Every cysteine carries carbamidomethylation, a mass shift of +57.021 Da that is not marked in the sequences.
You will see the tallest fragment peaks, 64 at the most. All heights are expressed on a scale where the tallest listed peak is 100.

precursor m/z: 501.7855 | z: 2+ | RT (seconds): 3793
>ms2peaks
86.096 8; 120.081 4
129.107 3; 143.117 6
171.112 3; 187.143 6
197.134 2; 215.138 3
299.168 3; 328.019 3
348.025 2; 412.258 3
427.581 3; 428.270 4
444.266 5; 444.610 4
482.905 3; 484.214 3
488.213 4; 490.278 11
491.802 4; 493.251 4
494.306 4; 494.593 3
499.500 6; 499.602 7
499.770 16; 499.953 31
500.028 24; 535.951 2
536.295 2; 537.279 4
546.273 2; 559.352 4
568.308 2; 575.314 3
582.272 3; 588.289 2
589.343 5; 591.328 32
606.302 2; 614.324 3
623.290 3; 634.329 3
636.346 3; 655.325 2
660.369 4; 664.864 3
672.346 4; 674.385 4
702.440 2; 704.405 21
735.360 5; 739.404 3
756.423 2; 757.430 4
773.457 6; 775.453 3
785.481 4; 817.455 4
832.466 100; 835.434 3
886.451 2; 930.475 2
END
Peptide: GIGALYVGPR (90%)
Modified residues: none
Calculated monoisotopic mass: 1001.5658 Da
Share of listed intensity explained: 42%
Bond coverage: 6 of 9
Measured neutral mass: 1001.556 Da
Annotated peaks: y5 591.328, y6 704.405, y7 775.453, y8 832.466, b2 171.112, b4 299.168, b5 412.258, b6 575.314, b7 674.385, a2 143.117, L/I immonium 86.096

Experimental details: Organism of origin: Pseudomonas fluorescens. Cultures grown 24 h in BHI broth, pelleted; whole-cell lysates urea-denatured, cysteines alkylated with iodoacetamide, trypsin digested; nanoLC-MS/MS on TripleTOF 6600 with information-dependent acquisition, ProteinPilot search against UniProt P. fluorescens. Sample conditions: material: cells; medium: BHI broth; time: 24 h growth; extract: whole-cell lysate, tryptic digest. Proteins were proteolysed with trypsin. The spectra were recorded on TripleTOF 6600.